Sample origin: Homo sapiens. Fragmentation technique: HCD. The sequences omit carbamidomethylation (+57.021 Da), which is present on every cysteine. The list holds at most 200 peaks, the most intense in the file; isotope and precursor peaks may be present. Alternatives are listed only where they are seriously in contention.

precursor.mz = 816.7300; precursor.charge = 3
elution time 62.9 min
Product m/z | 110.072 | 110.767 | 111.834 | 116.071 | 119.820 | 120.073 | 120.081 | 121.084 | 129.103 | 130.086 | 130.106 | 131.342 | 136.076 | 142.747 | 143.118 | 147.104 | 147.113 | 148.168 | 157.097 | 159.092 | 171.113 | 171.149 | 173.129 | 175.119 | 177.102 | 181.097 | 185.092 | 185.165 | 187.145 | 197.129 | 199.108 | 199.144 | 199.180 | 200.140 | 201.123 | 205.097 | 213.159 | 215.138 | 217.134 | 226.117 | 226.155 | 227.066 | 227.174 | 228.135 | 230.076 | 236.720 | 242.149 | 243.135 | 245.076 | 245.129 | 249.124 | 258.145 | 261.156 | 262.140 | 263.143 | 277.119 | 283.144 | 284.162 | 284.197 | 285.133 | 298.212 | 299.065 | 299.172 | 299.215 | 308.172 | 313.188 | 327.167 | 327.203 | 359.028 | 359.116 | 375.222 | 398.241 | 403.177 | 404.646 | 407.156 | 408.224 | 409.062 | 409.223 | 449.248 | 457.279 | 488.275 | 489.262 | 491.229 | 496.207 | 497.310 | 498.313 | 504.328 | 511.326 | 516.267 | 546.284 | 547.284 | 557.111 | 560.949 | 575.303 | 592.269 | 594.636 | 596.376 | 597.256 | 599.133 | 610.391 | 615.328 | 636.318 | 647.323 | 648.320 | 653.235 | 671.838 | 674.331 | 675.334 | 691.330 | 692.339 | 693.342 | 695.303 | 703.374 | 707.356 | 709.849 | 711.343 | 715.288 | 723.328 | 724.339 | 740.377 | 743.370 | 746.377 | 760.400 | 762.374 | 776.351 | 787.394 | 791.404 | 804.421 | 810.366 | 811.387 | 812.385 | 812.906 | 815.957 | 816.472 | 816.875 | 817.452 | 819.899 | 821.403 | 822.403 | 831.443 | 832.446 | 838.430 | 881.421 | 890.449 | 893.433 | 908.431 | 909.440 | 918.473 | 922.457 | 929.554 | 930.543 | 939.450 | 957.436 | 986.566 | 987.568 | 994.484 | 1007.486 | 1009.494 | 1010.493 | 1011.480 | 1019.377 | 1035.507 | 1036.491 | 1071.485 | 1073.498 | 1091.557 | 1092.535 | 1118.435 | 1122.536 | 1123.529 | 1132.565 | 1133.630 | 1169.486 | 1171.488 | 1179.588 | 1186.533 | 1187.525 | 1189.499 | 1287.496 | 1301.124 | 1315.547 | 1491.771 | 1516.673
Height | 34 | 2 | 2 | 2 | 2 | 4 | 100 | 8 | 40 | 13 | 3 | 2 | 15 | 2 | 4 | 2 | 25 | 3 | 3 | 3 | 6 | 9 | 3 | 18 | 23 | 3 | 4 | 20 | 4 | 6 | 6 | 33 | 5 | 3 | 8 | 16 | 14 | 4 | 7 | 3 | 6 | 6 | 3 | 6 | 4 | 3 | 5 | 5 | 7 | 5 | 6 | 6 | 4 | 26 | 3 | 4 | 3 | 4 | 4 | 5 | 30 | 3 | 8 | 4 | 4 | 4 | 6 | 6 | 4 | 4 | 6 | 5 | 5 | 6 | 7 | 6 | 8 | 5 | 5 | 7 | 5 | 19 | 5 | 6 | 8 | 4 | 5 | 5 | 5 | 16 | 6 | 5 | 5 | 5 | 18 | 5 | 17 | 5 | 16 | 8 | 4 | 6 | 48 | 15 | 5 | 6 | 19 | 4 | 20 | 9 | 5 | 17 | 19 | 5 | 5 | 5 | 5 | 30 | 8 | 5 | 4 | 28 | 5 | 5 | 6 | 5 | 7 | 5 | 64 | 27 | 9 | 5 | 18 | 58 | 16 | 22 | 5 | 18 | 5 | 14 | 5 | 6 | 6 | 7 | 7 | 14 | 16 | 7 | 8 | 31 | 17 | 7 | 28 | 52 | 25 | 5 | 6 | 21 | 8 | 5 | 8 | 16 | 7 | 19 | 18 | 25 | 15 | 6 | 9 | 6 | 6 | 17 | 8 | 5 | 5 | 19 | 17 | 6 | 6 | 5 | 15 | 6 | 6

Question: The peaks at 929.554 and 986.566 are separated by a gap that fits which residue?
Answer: Gap: 57.012 | Match: glycine (G) | Residue mass: 57.021

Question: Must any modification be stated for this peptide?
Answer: Yes. Modification list: oxidation on M18.

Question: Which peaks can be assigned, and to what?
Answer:
120.081 Imm-F
121.084 Imm-F iso1
129.103 y1-H2O+
130.086 y1-NH3+
130.106 y1-H2O+ iso1
147.113 y1+
157.097 b3++
226.155 b2+
258.145 int(SGL)
262.140 y2+
263.143 y2+ iso1
284.162 int(PSV)
284.197 int(GLL)
313.188 b3+
359.116 int(EDN)
375.222 y3+
489.262 y4+
703.374 b7+
723.328 y6+
746.377 b14++
810.366 y7+
811.387 b15-NH3++
819.899 b15++
893.433 y8-CH4SO+
929.554 b9+
957.436 y8+
986.566 b10+
987.568 b10+ iso1
1007.486 y9-CH4SO+
1071.485 y9+
1133.630 b11+
1169.486 y10-NH3+
1315.547 y11+
1491.771 b14+

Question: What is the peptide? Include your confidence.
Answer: KPSVFSGLLGFEDNFSSM(ox)NLDK
How sure: 0.99

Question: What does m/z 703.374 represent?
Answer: The ion at m/z 703.374 is b7+, corresponding to the first 7 residues (KPSVFSG), charge 1+.